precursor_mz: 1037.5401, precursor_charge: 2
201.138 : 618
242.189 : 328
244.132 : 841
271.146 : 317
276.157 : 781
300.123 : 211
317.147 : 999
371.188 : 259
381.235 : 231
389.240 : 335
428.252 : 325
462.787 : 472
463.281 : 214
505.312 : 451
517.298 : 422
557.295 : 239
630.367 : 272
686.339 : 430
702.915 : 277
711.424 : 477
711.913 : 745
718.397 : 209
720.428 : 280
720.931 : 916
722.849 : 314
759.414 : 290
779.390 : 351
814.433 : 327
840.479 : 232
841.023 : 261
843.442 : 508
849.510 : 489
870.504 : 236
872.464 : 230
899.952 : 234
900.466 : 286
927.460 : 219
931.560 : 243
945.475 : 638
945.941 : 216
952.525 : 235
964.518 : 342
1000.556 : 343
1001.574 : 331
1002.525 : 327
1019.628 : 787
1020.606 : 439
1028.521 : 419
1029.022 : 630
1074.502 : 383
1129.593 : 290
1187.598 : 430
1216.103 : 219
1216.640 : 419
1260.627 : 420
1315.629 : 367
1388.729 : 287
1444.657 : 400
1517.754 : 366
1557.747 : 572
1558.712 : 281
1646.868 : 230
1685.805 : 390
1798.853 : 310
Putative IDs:
1. ALKDEEKMELQEIQLKE 99%
Modifications: none | Molecular formula: C89H152N22O32S | Monoisotopic mass: 2073.0664 Da | Explained intensity: 33% | From protein: Tropomyosin alpha-3 chain (TPM3, P06753) | Protein's organism: Homo sapiens
Annotation: y2 = 276.16, y3 = 389.24, b4 = 428.25, y4 = 517.30, b5 = 557.30, b6 = 686.34, b12++ = 722.85, y6 = 759.41, b13++ = 779.39, b7 = 814.43, b15++ = 899.95, b8-H2O = 927.46, b8 = 945.48, y8 = 1000.56, p-H2O++ = 1028.52, p-NH3++ = 1029.02, b9 = 1074.50, y9 = 1129.59, b10 = 1187.60, y10 = 1260.63, y11 = 1388.73

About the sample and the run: The sample originates from Homo sapiens. Conditions of this sample: material: blood serum; clinical group: healthy; extract: endogenous peptides (below 10 kDa ultrafiltrate, C18 desalted). Protease: none. Tandem mass spectra were obtained on Q Exactive HF.